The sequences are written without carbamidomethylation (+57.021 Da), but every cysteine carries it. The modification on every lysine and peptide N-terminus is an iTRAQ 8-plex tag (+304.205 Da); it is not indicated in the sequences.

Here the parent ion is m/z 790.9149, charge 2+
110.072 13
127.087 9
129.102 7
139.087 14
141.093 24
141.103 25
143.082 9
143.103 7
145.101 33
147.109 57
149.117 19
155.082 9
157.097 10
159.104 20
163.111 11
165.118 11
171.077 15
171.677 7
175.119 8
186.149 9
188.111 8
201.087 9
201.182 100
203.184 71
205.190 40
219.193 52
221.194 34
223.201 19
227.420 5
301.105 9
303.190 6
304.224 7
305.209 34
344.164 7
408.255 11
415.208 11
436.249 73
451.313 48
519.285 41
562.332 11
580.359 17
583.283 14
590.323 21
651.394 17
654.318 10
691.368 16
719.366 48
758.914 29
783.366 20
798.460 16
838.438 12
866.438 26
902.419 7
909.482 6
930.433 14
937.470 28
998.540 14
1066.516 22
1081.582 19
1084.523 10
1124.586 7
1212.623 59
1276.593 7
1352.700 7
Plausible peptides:
#1 MM[Oxidation]AEFAEK (0.98)
PTMs: oxidation on M2 | Precursor error: -3.0 ppm | Matched intensity: 39% | Bond coverage: 7 of 7 | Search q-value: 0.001 | Taxon: Capra hircus | Observed mass: 1579.815 Da | Residues the ladder does not order: none
Fragment annotation: 436.249: b1, 719.366: b4-CH4SO, 451.313: y1, 519.285: b2-CH4SO, 305.209: tag ion, 758.914: p-CH4SO^2, 937.470: b6-CH4SO, 866.438: b5-CH4SO, 1066.516: b7-CH4SO, 590.323: b3-CH4SO, 783.366: b4, 1081.582: y7-CH4SO, 651.394: y3, 580.359: y2, 798.460: y4, 583.283: b2, 930.433: b5, 998.540: y6, 408.255: a1, 654.318: b3, 909.482: y5-H2O

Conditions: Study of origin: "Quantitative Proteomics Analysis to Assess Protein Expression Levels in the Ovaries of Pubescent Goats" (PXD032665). Species: Capra hircus. Conditions of this sample: strain: Anhui white goat; material: ovary; itraq mix: prepubertal and pubertal ovaries. The proteins underwent trypsin digestion. What were the spectra measured on? Q Exactive HF.